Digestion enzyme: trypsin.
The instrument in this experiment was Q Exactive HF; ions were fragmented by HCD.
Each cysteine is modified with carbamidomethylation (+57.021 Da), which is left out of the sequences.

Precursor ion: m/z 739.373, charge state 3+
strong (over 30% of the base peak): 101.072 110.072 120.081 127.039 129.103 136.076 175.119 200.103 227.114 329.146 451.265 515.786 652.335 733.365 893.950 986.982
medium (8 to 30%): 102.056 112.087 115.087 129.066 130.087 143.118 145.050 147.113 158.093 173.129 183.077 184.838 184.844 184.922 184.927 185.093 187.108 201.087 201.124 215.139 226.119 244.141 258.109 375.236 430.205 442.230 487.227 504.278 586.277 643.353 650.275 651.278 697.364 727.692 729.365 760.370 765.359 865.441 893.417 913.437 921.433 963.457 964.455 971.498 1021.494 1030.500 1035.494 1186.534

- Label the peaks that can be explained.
  imm Q = 101.072, imm E = 102.056, imm R-17 = 112.087, y1-17 = 158.093, int(IS-28) = 173.129, y1 = 175.119, int(IS) = 201.124, b2-17 = 227.114, b2 = 244.141, int(EQ) = 258.109, y3 = 375.236, b4 = 430.205, y7^2 = 451.265, b5 = 487.227, y4 = 504.278, y8^2 = 515.786, y5-17 = 643.353, y11^2 = 652.335, b7 = 697.364, p-18^3 = 733.365, y13^2 = 760.370, y15^2 = 865.441, y16^2 = 893.950, b9 = 913.437, b17^2 = 921.433, y18^2 = 986.982, b19^2 = 1021.494, b12 = 1186.534

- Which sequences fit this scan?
  SRGEGPISEGSEEQIRELSR, probability 0.99